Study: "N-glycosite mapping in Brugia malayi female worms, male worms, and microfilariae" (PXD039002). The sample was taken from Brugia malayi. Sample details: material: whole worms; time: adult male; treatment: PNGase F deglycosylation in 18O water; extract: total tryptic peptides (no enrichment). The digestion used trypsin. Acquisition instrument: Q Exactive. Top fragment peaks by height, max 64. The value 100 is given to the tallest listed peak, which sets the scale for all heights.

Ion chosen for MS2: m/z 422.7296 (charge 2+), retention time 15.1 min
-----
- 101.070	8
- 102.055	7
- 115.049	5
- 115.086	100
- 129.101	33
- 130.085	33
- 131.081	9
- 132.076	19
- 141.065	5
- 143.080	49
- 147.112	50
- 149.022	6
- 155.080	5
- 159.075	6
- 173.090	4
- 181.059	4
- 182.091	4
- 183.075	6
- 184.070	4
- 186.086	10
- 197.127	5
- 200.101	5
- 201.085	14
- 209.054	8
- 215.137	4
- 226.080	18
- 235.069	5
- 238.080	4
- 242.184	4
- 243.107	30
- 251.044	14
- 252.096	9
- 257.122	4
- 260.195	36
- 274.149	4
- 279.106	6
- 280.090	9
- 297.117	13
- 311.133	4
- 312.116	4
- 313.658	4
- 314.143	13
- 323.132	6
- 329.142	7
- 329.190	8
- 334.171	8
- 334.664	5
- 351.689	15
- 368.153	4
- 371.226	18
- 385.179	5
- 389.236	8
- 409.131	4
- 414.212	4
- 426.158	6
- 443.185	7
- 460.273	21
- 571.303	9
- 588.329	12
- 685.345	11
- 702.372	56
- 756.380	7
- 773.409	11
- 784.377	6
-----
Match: AANQAELK, secure
PTMs: none
Formula: C35H61N11O13
Matched intensity: 74%
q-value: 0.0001
Source protein: Fatty acid synthase (Bm2014, A0A4E9F532)
Protein positions: 11-18
Taxon: Brugia malayi
Observed mass: 843.445 Da
Explained peaks:
ion	m/z
y1	147.112
y2	260.195
y3	389.236
y4	460.273
y5	588.329
y6	702.372
y6 2+	351.689
y7	773.409
b2	143.080
b3	257.122
b4	385.179
y1-H2O	129.101
y1-NH3	130.085
y2-H2O	242.184
y3-H2O	371.226
y5-NH3	571.303
y6-NH3	685.345
y7-NH3	756.380
b4-NH3	368.153
a2	115.086
p-NH3 2+	414.212
int AE-CO	173.090
int AE-H2O	183.075
int AN	186.086
int QA	200.101
int AE	201.085
int NQ	243.107
int QAE-H2O	311.133
int ANQ	314.143
int QAE	329.142
int NQAE	443.185
imm Q	101.070
imm E	102.055